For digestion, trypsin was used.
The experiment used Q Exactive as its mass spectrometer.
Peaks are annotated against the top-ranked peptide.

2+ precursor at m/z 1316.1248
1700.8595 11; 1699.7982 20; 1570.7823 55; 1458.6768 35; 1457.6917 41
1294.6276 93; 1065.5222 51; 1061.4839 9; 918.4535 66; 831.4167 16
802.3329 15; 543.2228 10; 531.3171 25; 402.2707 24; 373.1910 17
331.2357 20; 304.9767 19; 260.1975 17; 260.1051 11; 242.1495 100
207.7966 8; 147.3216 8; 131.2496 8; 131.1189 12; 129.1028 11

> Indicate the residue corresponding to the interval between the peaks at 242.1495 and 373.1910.
That is a gap of 131.0415, so it matches methionine (M) (residue mass 131.0405).

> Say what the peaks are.
- 260.1975: y2+ +LK
- 331.2357: y3+ +A
- 402.2707: y4+ +A
- 531.3171: y5+ +E
- 831.4167: y8+ +GQD
- 918.4535: y9+ +S
- 1065.5222: y10+ +F
- 1294.6276: y12+ +TQ
- 1457.6917: y13+ +Y
- 1570.7823: y14+ +L
- 1699.7982: y15+ +E
- 242.1495: b2+ +LQ
- 373.1910: b3+ +M
- 1061.4839: b9+
- 129.1028: y1-H2O+
- 802.3329: b7-NH3+
- 260.1051: int(QM)

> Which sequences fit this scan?
LQMQGM[Oxidation]NLELYTQFSGQDEAALK
Chance of being right: 0.95

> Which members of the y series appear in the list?
y2, y3, y4, y5, y8, y9, y10, y12, y13, y14 and y15.

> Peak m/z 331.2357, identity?
The ion at m/z 331.2357 is y3+, corresponding to the last 3 residues (ALK), charge 1+.

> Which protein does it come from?
Trigger factor (tig, P80698), residues 324 to 346.